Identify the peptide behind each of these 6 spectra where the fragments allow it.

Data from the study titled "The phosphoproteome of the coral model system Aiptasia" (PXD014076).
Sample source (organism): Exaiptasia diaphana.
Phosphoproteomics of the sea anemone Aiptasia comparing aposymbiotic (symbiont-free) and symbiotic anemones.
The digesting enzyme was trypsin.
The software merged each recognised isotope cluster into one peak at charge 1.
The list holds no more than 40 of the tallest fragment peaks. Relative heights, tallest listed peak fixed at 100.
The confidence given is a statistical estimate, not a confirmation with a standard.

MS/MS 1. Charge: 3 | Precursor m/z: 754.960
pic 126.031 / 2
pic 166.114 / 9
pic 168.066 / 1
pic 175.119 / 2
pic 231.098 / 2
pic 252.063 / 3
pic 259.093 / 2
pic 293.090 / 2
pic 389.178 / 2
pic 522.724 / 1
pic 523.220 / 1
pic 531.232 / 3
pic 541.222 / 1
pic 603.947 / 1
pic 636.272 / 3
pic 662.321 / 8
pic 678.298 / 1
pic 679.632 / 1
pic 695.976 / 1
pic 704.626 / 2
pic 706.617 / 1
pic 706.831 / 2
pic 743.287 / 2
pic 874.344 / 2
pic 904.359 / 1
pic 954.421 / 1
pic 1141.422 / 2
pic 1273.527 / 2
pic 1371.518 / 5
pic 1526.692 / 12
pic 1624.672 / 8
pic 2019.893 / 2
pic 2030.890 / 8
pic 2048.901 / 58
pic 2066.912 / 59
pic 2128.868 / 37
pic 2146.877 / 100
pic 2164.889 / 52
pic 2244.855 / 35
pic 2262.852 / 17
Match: EEVNS[+79.9663]PRPDQSS[+79.9663]DSEDRR
Estimated confidence: 0.55
Alternative assignments: EEVNS[+79.9663]PRPDQS[+79.9663]SDSEDRR, 0.35
Peak labels for the first candidate: y2++ (166.114), y1 (175.119), a2 (231.098), b2 (259.093), y6++ (389.178), y9-H3PO4++ (531.232), b5-H3PO4 (541.222), y5 (662.321), b7-H2O (874.344), y9-H2O (1141.422), y11 (1371.518), y13-H3PO4 (1526.692), y13 (1624.672), precursor (2262.852)

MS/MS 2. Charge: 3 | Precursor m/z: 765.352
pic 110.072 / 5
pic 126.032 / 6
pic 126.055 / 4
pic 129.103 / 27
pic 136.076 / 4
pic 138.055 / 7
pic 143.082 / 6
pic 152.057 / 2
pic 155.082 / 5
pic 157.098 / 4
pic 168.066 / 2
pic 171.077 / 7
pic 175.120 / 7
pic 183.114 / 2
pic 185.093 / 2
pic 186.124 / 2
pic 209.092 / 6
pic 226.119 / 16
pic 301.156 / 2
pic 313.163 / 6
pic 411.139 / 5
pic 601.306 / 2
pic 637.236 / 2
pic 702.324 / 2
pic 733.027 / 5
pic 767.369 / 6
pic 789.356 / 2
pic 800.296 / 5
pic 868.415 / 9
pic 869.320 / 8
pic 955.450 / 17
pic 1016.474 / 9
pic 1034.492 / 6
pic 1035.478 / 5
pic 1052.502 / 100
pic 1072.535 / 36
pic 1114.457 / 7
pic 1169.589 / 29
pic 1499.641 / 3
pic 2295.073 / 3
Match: SRS[+79.9663]PEYSLNKPSTSEQTFR
Estimated confidence: 0.85
Alternative assignments: S[+79.9663]RSPEYSLNKPSTSEQTFR, 0.10
Peak labels for the first candidate: imm(Y) (136.076), int. PS-CO (157.098), y1 (175.120), int. PS (185.093), b3-H3PO4 (313.163), b3 (411.139), b5 (637.236), b6-H3PO4 (702.324), y6 (767.369), b7-H3PO4 (789.356), b6 (800.296), y7 (868.415), b7-H2O (869.320), y8 (955.450), b9-H3PO4 (1016.474), y9-H2O (1034.492), y9-NH3 (1035.478), y9 (1052.502), b9 (1114.457)

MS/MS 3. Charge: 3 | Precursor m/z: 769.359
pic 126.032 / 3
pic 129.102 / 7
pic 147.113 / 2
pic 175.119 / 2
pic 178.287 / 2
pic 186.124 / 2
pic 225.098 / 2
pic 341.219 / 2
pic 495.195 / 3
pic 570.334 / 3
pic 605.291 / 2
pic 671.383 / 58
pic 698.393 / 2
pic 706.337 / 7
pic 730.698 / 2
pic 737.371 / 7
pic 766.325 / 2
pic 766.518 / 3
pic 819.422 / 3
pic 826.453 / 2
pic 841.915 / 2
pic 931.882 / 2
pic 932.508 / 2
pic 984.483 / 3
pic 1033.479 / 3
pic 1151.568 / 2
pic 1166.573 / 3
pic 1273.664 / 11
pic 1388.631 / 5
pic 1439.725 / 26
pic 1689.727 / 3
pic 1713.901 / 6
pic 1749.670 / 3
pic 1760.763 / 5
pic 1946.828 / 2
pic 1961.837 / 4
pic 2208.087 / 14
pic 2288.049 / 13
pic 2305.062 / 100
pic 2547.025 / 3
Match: HSSNS[+79.9663]PQSKPSNTDSDIVVVK
Estimated confidence: 0.65
Alternative assignments: HSS[+79.9663]NSPQSKPSNTDSDIVVVK, 0.20
Peak labels for the first candidate: y1-H2O (129.102), y1 (147.113), b2 (225.098), b5-H3PO4 (495.195), b17++ (931.882), y12 (1273.664), y16 (1713.901), b16 (1749.670), b18 (1961.837)

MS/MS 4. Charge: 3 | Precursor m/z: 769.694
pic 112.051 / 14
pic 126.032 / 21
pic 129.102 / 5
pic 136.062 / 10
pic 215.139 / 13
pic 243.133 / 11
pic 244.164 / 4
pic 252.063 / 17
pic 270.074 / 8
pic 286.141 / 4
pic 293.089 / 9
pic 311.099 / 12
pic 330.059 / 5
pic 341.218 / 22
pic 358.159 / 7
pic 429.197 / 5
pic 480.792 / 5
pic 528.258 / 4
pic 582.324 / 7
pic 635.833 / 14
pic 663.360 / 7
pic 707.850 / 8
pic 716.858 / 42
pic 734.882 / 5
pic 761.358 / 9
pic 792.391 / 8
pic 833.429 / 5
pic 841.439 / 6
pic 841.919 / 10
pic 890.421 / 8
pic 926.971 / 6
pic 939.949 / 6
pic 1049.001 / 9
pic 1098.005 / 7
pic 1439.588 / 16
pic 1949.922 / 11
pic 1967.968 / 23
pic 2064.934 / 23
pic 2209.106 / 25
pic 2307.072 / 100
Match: IEDAVVDGESKKEENGS[+79.9663]VPPK
Estimated confidence: 0.60
Alternative assignments: IEDAVVDGES[+79.9663]KKEENGSVPPK, 0.25
Peak labels for the first candidate: y1-H2O (129.102), a2 (215.139), b2 (243.133), y2 (244.164), int. DAV (286.141), y3 (341.218), b3 (358.159), b4 (429.197), b5 (528.258), y16++ (890.421), y17++ (939.949), y18 (1949.922), y19 (2064.934), precursor (2307.072)

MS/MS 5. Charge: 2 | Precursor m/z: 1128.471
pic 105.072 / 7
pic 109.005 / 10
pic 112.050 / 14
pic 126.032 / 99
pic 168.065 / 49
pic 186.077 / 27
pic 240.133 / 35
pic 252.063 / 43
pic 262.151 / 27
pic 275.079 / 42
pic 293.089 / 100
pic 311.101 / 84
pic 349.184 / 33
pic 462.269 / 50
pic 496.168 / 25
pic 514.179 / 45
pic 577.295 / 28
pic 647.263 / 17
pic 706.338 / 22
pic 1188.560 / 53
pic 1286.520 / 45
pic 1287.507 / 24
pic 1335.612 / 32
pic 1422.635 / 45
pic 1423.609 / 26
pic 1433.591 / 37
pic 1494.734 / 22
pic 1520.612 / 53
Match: ASVYDEASFGDQS[+79.9663]LEDLSSR
Estimated confidence: 0.90
Peak labels: b3-H2O (240.133), y2 (262.151), y3 (349.184), y4 (462.269), y5 (577.295), b6-H2O (647.263), y6 (706.338), y11-H3PO4 (1188.560), y11 (1286.520), y12-H3PO4 (1335.612), y13-H3PO4 (1422.635), y12 (1433.591), y13 (1520.612)

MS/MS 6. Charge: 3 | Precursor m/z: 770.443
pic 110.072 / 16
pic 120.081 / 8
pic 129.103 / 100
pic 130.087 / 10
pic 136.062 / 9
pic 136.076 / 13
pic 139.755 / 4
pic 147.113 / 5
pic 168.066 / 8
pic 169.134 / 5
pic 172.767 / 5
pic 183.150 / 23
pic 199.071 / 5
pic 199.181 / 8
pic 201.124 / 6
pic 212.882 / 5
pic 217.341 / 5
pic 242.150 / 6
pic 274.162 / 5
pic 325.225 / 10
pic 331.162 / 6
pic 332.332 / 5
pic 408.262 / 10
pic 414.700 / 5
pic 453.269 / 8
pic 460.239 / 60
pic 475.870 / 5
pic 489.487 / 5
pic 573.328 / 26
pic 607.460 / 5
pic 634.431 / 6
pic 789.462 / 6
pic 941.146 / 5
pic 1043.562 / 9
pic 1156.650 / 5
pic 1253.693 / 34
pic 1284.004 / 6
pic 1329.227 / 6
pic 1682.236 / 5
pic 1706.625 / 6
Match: LLKS[+79.9663]PIPVKPIELVELPSEK
Estimated confidence: 0.90
Peak labels: y1-H2O (129.103), y1-NH3 (130.087), y1 (147.113), b3-H2O++ (169.134), a2 (199.181), int. PVK (325.225), int. PIEL (453.269), y4 (460.239), y5 (573.328), b6-H3PO4 (634.431), y14++ (789.462), y9 (1043.562), y10 (1156.650), y11 (1253.693)